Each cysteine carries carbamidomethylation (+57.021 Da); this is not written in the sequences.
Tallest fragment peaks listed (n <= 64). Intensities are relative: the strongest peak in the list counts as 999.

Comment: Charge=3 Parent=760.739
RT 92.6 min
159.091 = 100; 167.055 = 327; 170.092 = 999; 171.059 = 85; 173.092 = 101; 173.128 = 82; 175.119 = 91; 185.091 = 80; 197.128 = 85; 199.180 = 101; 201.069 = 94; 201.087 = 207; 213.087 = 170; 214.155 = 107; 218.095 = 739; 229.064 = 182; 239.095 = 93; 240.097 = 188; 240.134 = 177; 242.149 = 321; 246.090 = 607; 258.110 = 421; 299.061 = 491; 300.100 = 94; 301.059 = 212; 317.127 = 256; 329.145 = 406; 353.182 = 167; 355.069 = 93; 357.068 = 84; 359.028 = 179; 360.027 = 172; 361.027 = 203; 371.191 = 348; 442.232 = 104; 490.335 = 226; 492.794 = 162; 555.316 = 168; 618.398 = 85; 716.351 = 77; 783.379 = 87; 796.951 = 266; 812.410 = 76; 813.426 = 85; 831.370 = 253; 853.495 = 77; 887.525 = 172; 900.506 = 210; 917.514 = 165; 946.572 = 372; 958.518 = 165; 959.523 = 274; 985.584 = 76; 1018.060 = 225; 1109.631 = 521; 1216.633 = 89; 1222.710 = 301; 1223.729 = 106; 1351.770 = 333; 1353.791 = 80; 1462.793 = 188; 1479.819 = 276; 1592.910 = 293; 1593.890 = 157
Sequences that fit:
#1 NMAEQIIQEIYSQIQSKKK as its M+1 isotope [0.90]
Modified residues: none
Explained intensity: 46%
Precursor neutral mass: 2279.195 Da (M+1 peak)
Fragment ions: 218.095: a2+, 246.090: b2+, 1109.631: y9+, 329.145: int(AEQ), 946.572: y8+, 371.191: int(EQI), 1351.770: y11+, 1222.710: y10+, 1592.910: y13+, 1479.819: y12+, 796.951: y13++, 317.127: b3+, 490.335: y4+, 1462.793: y12-NH3+, 229.064: b2-NH3+, 555.316: y9++, 353.182: int(EQI-H2O), 917.514: y15++, 442.232: int(AEQI), 300.100: b3-NH3+, 783.379: b7-NH3+, 618.398: y5+, 853.495: y14++

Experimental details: Sample source (organism): Homo sapiens. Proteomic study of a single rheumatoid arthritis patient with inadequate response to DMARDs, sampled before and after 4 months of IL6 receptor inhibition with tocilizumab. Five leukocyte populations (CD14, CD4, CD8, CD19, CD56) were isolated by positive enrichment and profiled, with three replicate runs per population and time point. Sample conditions: clinical group: rheumatoid arthritis; material: CD14+ monocytes; method: LC-MS/MS Q Exactive. Peptides were generated by digestion with trypsin. Which fragmentation method? HCD.